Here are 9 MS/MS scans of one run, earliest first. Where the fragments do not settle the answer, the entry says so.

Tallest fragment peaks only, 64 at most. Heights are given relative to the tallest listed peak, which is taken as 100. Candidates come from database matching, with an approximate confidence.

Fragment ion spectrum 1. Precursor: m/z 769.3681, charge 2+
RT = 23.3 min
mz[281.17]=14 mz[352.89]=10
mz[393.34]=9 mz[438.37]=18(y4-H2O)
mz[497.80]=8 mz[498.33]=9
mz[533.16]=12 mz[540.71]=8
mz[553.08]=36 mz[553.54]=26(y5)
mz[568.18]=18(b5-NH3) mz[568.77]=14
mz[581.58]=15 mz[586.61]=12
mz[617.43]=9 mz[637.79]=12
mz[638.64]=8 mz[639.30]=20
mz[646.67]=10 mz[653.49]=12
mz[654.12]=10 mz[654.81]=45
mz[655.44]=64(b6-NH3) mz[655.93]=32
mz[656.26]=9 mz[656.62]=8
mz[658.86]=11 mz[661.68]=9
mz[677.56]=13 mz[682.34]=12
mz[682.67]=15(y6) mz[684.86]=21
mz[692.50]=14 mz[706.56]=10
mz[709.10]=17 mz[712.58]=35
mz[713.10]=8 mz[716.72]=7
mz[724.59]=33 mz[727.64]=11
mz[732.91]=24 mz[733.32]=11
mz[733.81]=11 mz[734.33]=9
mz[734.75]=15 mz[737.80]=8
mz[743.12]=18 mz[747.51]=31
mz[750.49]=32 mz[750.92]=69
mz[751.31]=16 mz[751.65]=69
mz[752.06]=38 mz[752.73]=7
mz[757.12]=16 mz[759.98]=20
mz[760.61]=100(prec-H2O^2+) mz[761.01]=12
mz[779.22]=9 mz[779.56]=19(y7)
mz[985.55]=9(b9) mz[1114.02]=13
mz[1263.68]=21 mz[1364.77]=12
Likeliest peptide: QVNQDSSPEPPPSR (probable)
Cleavages seen: 3 of 13; Measured neutral mass: 1536.722 Da

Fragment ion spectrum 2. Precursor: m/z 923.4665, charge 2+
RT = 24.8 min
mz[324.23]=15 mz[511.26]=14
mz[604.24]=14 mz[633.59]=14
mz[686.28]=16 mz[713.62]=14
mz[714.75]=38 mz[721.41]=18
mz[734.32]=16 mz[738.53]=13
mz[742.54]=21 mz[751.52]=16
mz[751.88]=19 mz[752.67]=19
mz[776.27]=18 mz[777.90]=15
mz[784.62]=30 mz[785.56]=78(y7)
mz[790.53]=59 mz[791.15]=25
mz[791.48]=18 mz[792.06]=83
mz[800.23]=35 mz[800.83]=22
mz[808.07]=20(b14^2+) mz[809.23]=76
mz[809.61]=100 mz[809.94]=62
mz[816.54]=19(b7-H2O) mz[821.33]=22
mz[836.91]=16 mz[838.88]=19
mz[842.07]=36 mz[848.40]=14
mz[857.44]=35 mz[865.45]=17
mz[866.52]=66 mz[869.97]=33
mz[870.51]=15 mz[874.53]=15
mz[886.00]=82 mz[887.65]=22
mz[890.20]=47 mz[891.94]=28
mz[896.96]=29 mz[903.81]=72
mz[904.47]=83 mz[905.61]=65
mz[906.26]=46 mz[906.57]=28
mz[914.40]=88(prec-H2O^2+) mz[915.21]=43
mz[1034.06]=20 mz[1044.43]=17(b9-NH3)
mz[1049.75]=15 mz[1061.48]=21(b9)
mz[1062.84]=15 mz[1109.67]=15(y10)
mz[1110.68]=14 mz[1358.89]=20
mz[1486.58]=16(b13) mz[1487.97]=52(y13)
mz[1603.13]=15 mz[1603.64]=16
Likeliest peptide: SRDYTNPNLPAEQKGR (probable)
Cleavages seen: 5 of 15; Measured neutral mass: 1844.918 Da

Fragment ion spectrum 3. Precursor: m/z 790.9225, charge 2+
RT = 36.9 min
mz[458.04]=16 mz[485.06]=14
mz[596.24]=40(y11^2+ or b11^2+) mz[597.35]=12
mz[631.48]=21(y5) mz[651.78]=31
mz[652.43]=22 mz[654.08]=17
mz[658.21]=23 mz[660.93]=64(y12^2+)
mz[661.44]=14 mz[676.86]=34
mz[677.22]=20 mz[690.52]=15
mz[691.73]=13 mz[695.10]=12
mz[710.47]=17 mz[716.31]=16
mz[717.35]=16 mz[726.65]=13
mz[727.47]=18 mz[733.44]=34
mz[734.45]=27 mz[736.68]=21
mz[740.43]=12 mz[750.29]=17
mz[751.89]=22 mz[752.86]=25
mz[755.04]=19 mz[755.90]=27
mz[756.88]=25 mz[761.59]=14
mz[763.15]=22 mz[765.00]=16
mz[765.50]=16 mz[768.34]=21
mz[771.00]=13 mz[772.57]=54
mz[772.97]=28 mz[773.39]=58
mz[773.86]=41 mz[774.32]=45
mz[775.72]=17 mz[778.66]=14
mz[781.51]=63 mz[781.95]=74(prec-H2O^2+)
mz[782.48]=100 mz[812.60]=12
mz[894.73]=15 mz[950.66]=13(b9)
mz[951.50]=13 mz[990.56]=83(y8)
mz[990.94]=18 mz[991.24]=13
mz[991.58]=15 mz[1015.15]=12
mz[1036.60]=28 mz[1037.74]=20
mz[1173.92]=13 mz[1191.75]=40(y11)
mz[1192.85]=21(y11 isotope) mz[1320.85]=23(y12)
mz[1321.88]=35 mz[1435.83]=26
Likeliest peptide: FIEGGSPYVLKNEK (probable)
Cleavages seen: 4 of 13; Measured neutral mass: 1579.830 Da

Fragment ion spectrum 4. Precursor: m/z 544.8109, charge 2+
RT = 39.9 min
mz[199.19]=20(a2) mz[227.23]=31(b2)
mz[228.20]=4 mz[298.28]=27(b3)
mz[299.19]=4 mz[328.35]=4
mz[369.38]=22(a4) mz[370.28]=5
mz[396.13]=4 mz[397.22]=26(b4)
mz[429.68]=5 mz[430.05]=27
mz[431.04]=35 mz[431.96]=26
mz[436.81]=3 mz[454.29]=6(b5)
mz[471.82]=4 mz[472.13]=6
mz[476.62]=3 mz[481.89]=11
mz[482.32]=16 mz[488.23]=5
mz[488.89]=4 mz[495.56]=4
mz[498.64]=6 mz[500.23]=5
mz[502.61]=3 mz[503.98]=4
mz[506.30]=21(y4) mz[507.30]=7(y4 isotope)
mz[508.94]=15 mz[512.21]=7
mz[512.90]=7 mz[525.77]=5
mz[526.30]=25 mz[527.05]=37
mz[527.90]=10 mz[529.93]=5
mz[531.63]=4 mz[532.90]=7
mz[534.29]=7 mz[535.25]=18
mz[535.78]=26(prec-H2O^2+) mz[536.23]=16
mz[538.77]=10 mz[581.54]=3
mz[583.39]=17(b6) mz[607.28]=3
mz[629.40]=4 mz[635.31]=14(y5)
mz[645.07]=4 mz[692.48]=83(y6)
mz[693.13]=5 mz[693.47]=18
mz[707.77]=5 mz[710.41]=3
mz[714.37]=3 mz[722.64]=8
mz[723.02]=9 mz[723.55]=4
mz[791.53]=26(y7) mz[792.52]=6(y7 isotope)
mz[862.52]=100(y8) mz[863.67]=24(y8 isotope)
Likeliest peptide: ILAVGEPAYR (confident)
Cleavages seen: 5 of 9; Measured neutral mass: 1087.607 Da

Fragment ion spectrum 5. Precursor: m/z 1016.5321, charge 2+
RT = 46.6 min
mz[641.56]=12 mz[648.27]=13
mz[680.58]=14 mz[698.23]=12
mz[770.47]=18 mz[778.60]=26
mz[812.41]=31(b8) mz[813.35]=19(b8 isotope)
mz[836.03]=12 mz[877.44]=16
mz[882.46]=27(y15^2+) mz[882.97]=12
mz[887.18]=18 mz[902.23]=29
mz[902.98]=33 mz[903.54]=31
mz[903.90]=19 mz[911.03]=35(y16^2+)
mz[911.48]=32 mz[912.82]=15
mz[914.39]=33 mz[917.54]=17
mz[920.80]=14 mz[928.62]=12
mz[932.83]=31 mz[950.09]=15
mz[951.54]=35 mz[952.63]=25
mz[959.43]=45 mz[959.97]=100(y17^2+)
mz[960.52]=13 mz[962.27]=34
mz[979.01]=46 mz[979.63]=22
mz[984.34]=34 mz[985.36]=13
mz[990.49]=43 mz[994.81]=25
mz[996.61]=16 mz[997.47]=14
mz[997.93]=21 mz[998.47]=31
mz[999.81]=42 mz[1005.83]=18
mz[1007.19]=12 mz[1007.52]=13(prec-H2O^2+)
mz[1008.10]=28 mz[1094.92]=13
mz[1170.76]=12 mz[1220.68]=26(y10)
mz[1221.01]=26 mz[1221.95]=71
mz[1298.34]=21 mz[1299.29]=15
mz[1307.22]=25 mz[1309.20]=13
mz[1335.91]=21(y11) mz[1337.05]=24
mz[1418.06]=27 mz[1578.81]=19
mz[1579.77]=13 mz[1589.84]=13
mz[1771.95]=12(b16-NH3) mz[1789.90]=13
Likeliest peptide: NPGSVNQDPIFKQYSLPK (probable)
Cleavages seen: 5 of 17; Measured neutral mass: 2031.050 Da

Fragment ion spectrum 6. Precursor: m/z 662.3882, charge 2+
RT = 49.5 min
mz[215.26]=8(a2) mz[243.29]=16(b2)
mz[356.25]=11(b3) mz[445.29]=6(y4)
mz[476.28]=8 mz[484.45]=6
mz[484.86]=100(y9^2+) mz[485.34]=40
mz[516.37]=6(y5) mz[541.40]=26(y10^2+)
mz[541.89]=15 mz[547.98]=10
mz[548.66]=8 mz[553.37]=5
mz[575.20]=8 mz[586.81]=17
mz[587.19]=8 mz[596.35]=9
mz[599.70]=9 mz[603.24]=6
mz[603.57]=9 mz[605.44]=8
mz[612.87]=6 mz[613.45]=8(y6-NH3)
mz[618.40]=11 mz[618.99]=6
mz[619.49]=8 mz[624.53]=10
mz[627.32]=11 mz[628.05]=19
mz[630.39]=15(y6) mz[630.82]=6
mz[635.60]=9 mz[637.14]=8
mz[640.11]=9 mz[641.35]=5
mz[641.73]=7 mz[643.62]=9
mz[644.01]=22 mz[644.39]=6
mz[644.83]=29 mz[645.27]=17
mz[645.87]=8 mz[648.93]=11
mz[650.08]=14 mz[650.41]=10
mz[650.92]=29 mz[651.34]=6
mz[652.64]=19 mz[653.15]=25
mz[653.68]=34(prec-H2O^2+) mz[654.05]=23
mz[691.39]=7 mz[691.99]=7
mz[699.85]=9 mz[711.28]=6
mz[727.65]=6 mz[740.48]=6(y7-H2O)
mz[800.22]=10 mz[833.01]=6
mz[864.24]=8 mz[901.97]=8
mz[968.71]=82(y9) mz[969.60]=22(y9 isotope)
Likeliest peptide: ELLPLQNAGLQK (probable)
Cleavages seen: 5 of 11; Measured neutral mass: 1322.762 Da

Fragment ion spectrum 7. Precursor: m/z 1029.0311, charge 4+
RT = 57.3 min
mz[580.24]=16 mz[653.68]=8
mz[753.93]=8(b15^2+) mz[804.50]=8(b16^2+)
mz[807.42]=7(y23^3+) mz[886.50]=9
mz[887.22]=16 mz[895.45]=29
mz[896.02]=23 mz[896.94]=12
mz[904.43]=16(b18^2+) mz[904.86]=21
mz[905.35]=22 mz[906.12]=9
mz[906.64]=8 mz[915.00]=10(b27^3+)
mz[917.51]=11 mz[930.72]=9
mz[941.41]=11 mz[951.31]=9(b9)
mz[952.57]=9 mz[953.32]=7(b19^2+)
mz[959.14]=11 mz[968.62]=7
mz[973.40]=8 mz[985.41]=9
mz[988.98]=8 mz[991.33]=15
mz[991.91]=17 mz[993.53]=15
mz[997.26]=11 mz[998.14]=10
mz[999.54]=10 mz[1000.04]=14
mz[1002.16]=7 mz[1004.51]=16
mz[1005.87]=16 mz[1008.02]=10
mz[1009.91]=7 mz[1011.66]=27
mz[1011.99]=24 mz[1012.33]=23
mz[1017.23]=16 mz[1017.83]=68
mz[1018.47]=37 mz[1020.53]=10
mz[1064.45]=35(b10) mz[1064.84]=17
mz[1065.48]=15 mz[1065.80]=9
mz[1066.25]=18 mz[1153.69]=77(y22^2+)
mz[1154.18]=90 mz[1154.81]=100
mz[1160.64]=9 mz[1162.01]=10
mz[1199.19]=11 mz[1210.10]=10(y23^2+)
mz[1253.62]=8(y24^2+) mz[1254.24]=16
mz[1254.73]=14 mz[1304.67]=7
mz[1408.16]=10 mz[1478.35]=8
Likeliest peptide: SDEVNHAPTIPGSSNTSLPSQSNAPRPLVPPGFASTILEK (probable)
Cleavages seen: 8 of 39; Measured neutral mass: 4112.095 Da

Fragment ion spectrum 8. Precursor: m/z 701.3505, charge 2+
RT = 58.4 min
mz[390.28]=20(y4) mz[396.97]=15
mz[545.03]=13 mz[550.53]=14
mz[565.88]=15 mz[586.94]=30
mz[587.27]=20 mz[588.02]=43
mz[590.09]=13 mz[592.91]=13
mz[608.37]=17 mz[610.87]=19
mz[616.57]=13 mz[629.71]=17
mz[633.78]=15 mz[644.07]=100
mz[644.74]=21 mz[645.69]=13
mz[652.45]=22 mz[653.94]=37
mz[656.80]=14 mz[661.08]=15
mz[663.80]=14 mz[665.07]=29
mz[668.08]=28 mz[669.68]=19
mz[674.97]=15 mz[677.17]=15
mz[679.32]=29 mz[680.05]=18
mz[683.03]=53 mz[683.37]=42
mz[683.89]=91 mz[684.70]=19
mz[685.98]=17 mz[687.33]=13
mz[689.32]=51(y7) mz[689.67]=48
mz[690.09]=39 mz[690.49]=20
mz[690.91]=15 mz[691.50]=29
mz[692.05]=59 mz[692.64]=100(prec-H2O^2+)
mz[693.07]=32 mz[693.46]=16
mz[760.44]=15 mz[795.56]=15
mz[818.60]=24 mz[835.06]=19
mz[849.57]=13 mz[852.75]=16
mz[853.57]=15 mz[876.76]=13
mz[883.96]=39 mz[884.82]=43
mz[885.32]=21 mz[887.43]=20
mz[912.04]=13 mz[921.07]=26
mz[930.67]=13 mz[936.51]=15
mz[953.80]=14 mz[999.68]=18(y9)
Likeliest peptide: ADTDFYSVLGVSK (probable)
Cleavages seen: 3 of 12; Measured neutral mass: 1400.686 Da

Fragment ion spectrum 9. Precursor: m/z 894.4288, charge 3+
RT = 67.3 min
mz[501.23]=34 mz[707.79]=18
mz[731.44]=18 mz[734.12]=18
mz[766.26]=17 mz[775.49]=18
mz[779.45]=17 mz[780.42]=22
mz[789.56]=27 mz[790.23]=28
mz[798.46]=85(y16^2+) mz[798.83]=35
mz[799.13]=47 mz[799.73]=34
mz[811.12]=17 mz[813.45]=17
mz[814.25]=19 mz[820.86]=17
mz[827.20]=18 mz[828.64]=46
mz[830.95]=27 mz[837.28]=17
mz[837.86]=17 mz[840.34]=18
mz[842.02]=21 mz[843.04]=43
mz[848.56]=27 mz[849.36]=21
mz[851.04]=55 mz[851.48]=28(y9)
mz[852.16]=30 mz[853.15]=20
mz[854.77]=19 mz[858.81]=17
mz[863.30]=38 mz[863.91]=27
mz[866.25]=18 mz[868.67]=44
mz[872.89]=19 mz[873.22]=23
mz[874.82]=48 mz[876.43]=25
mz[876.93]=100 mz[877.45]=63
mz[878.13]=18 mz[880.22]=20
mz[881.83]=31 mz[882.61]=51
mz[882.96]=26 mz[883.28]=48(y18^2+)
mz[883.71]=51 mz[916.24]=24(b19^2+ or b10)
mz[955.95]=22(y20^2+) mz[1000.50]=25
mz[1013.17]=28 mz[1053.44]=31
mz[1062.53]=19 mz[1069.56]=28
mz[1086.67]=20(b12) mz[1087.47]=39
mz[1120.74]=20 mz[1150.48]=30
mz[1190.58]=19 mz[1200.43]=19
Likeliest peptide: NMAGGNLNGSGLPSNSDPFGSLVGFGSK (possible)
Measured neutral mass: 2680.265 Da

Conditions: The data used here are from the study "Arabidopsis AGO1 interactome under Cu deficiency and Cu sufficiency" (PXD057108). Species sampled: Arabidopsis thaliana. Experimental condition: strain: Col-0; material: seedlings; time: 12 days growth; extract: Strep-Tactin affinity purification of TST-AGO1 complexes. Proteolysis: trypsin. Precursors were fragmented using CID; instrument: Orbitrap Fusion. Fragments were measured at unit resolution, so match them within 0.5 m/z.